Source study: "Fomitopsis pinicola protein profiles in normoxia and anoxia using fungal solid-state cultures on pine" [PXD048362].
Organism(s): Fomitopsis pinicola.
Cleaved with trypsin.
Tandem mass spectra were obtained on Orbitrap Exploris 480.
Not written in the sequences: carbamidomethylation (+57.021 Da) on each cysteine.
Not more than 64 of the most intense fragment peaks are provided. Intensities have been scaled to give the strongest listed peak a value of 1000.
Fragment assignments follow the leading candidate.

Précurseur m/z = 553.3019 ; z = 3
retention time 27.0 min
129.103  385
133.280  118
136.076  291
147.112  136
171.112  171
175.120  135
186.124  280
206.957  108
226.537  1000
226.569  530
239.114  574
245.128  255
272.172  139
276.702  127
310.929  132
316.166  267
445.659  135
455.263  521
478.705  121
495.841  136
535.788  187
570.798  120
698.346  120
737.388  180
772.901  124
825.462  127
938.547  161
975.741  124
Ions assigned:
| m/z | ion |
|---|---|
| 147.112 | y1+ |
| 455.263 | y4+ |
| 825.462 | y7+ |
| 938.547 | y8+ |
| 772.901 | y14++ |
| 171.112 | b2+ |
| 129.103 | y1-H2O+ |
| 136.076 | imm(Y) |
Best match: LGEGTYVINKQPPNK (0.90)
Mods: none; Molecular formula: C74H120N20O23; Backbone bonds with an ion: 6 of 14; Source protein: ferroxidase (FOMPIDRAFT_1114097, S8G1E6)